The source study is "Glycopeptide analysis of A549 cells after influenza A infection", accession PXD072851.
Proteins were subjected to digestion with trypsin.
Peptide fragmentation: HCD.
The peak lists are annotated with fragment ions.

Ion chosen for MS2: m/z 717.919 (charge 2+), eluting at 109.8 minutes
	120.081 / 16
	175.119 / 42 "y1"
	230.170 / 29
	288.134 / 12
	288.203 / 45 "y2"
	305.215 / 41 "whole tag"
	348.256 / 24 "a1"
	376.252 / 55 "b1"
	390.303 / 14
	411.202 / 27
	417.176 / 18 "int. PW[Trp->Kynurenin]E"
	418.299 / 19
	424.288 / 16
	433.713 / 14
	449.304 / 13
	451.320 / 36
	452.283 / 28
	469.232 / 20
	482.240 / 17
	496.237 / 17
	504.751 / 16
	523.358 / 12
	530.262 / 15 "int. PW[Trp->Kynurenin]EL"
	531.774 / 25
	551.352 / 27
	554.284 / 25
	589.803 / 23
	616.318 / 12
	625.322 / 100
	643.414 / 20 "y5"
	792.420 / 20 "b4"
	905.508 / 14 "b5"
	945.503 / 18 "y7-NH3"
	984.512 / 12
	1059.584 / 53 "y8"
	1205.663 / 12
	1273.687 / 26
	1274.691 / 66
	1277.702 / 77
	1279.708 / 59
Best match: [TMTpro]-APW[Trp->Kynurenin]ELLELR
Estimated probability: 0.85
Runners-up: n/a
Calculated mass: 1433.8203 Da
Organism: Homo sapiens
Precursor neutral mass: 1433.823 Da
Order taken from the database: P2-E4, L6-E7